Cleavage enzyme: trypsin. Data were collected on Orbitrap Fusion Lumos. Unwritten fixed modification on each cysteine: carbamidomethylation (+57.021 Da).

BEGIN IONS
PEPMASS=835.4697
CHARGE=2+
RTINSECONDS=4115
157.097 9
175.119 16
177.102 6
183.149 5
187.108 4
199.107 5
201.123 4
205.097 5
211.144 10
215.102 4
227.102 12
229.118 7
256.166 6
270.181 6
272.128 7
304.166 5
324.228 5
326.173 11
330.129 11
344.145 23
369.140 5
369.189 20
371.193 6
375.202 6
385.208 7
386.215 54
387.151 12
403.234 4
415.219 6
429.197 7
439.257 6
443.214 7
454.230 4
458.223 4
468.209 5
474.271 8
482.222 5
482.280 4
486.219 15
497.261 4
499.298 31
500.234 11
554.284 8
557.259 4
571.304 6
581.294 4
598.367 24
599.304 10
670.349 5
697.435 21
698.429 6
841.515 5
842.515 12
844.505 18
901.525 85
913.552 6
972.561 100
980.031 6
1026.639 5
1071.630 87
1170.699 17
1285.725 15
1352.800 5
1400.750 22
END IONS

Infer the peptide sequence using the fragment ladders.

Precursor m/z 835.4697, charge 2+, neutral mass 1668.925 Da.

Beginning at water plus a proton (19.018), read the y ions from the C-terminus:
y1 175.119: +156.101 = R
y3 386.215: +211.096 = a gap consistent with N + P
y4 499.298: +113.083 = L/I
y5 598.367: +99.069 = V
y6 697.435: +99.068 = V
y7 844.505: +147.070 = F
y8 901.525: +57.020 = G
y9 972.561: +71.036 = A
y10 1071.630: +99.069 = V
y11 1170.699: +99.069 = V
y12 1285.725: +115.026 = D
y13 1400.750: +115.025 = D
Gap between the last y ion and the whole peptide (MH+): 269.18 = a gap consistent with L/I + R

Stepping through the b ions from the N-terminus, beginning from a proton (1.007):
b? 157.097: +156.090 = a gap consistent with R, or G + V
b? 270.181: +113.084 = L/I
b? 385.208: +115.027 = D
b? 500.234: +115.026 = D
b? 599.304: +99.070 = V

These steps get as far as [156.090]LDDVVAGFVVL[211.096]R, leaving the gaps open. Read L as L or I.

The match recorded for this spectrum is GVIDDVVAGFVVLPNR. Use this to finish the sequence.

156.090 = GV (calculated 156.090)
211.096 = PN (calculated 211.096)
Total: 1668.920 Da calculated, 1668.925 Da from the precursor.

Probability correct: 99%
Identified fragments: 157.10 [b(2)], 175.12 [y(1)], 177.10 [internal GF-CO], 183.15 [internal LP-CO], 187.11 [internal DV-CO], 201.12 [internal ID-CO], 205.10 [internal GF], 211.14 [internal LP], 215.10 [internal DV], 229.12 [internal ID], 270.18 [b(3)], 304.17 [internal GFV], 330.13 [internal DDV], 344.15 [internal IDD], 369.19 [y(3)-NH3], 375.20 [internal VAGF], 385.21 [b(4)], 386.22 [y(3)], 403.23 [internal GFVV], 429.20 [internal DDVV], 443.21 [internal VIDD], 482.22 [b(5)-H2O], 499.30 [y(4)], 500.23 [b(5)], 571.30 [a(6)], 581.29 [b(6)-H2O], 598.37 [y(5)], 599.30 [b(6)], 697.44 [y(6)], 844.51 [y(7)], 901.53 [y(8)], 972.56 [y(9)], 1071.63 [y(10)], 1170.70 [y(11)], 1285.73 [y(12)], 1400.75 [y(13)]